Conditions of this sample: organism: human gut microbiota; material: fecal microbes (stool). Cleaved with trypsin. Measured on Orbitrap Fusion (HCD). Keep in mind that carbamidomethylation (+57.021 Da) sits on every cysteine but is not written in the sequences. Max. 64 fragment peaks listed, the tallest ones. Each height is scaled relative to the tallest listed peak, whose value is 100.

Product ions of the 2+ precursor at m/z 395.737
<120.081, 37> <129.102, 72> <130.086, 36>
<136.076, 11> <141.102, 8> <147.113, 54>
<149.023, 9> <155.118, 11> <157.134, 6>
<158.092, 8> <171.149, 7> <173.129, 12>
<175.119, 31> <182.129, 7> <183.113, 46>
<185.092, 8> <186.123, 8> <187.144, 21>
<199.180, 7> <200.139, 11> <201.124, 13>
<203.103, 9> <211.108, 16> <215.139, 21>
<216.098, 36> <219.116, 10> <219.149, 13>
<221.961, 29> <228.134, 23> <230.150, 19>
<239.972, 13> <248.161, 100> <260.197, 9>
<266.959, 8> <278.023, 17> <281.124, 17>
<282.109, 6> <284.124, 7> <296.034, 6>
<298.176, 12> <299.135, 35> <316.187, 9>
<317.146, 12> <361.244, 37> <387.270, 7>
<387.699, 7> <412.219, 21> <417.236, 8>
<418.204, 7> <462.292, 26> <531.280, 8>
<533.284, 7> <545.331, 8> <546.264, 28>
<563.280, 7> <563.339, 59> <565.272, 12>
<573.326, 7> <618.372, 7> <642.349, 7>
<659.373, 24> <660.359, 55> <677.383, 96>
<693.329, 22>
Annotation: y1-H2O at 129.102; y1-NH3 at 130.086; y1 at 147.113; int. TT-H2O at 185.092; int. TI-CO at 187.144; a2 at 200.139; int. TT at 203.103; b2-NH3 at 211.108; int. TI at 215.139; int. NT at 216.098; b2 at 228.134; y2-H2O at 230.150; y2 at 248.161; int. TTI-H2O at 298.176; int. NTT-H2O at 299.135; int. TTI at 316.187; int. NTT at 317.146; y3 at 361.244; b4-H2O at 412.219; int. TTIT at 417.236; y4 at 462.292; y5-H2O at 545.331; y5 at 563.339; y6-H2O at 659.373; y6-NH3 at 660.359; y6 at 677.383
Rank 1: INTTITK
How sure: firm, 99%
Competing matches: nothing close
Mods: none
Theoretical neutral mass: 789.4596 Da
Intensity explained: 63%
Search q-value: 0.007
Precursor neutral mass: 789.459 Da
Residues the ladder does not order: none